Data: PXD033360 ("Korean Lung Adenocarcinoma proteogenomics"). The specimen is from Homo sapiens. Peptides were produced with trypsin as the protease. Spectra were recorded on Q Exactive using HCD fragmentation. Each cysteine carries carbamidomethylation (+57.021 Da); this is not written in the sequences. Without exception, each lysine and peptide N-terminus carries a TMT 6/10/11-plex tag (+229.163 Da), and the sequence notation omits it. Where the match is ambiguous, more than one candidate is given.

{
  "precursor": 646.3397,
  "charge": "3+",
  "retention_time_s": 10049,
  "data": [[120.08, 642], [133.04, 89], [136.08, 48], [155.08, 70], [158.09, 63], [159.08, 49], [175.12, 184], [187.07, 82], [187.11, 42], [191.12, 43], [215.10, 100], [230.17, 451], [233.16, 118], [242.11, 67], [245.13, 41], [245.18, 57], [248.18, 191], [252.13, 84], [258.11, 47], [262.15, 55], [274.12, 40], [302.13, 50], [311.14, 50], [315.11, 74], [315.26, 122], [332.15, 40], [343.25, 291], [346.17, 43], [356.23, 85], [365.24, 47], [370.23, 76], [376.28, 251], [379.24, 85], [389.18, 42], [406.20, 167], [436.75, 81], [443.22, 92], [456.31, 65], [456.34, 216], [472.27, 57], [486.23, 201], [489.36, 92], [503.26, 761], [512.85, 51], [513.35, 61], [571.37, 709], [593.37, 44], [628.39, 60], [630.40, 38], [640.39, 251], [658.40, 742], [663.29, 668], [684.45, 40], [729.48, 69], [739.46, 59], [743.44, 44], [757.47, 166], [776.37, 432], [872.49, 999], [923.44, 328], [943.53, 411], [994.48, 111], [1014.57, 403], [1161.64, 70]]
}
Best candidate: ILDSVDAAFICPGSSR (0.99)
Matched intensity: 84%
Bond coverage: 14 of 15
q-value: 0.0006
Source protein: Hemopexin (HPX, P02790)
Protein positions: 356-371
Protein's organism: Homo sapiens
Precursor neutral mass: 1935.997 Da
Termini: one end was not made by the enzyme
Residues the ladder does not order: G13-S14
Peaks accounted for:
- y1+, 175.12
- y2+, 262.15
- y4+, 406.20
- y5+, 503.26
- y5++, 252.13
- y6+, 663.29
- y6++, 332.15
- y7+, 776.37
- y8+, 923.44
- y9+, 994.48
- b1+, 343.25
- b2+, 456.34
- b3+, 571.37
- b4+, 658.40
- b5+, 757.47
- b6+, 872.49
- b7+, 943.53
- b8+, 1014.57
- b9+, 1161.64
- y1-NH3+, 158.09
- y2-NH3+, 245.13
- y4-NH3+, 389.18
- y5-NH3+, 486.23
- b4-H2O+, 640.39
- b5-H2O+, 739.46
- a1+, 315.26
- a4+, 630.40
- PG internal, 155.08
- DA-CO internal, 159.08
- DA internal, 187.07
- SV internal, 187.11
- VD internal, 215.10
- PGS internal, 242.11
- DAA internal, 258.11
- IC internal, 274.12
- DSV internal, 302.13
- CPG internal, 315.11
- immonium F, 120.08
- immonium C(cam), 133.04
- cleaved tag, 230.17